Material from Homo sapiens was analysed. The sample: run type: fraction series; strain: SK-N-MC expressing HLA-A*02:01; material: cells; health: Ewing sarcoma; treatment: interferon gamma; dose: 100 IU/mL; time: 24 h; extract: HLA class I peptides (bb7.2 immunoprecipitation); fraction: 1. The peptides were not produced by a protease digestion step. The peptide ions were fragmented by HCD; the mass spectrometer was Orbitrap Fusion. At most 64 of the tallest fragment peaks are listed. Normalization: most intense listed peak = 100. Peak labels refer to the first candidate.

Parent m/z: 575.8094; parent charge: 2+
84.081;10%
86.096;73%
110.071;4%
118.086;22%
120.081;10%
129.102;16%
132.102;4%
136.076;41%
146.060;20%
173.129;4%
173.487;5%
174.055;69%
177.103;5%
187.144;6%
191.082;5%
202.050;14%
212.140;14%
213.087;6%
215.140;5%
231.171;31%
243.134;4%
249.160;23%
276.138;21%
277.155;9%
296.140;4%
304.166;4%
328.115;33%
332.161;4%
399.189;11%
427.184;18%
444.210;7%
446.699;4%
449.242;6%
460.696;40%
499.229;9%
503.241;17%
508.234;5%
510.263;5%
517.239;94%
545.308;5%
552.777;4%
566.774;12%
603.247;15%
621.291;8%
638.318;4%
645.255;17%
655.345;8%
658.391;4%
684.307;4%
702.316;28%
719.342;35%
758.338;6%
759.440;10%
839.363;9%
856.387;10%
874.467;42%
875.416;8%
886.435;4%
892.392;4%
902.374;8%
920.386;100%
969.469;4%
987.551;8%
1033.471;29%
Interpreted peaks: 132.102 y1 +L, 545.308 y4 +RQE, 658.391 y5 +L, 759.440 y6 +T, 874.467 y7 +D, 987.551 y8 +L, 277.155 b2 +YL, 510.263 b8^2+, 243.134 y2-H2O, 249.160 a2, 86.096 immonium L/I, 136.076 immonium Y
Assignment: YLDTLRQEL
Probability: 0.99
PTMs: none
Chemical formula: C51H83N13O17
Precursor error: +1.1 ppm
Intensity explained: 21%
Species: Homo sapiens
Order not shown by the fragments: R6-E8